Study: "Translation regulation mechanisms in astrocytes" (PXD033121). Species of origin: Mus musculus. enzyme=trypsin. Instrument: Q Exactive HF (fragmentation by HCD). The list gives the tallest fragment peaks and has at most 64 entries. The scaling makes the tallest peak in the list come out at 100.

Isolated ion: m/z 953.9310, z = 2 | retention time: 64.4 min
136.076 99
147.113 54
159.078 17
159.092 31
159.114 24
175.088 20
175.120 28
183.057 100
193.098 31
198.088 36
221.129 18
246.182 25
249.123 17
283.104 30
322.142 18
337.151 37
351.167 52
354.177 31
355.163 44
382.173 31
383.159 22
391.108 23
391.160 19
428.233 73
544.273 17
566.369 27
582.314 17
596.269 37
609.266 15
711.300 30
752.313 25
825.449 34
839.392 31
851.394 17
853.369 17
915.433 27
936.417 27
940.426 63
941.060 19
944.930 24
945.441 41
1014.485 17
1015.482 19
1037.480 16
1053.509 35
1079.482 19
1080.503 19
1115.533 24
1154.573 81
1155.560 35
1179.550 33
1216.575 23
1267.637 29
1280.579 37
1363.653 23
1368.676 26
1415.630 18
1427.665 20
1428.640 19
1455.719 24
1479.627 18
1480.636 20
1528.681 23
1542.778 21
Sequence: ASGYTFTNYWM[Oxidation]HWVK
Confidence: 99%
Other contenders: -
Mass error: -1.8 ppm
Intensity explained: 22%
Backbone bonds with an ion: 7 of 14
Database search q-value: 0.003
Observed mass: 1905.847 Da
Interpreted peaks:
136.076  imm Y
147.113  y(1)
1280.579  y(9)
198.088  b(3)-H2O
1179.550  y(8)
159.092  imm W
246.182  y(2)
944.930  parent-H2O++
1528.681  y(11)
1427.665  y(10)
322.142  internal GYT
159.078  b(2)
609.266  b(6)-H2O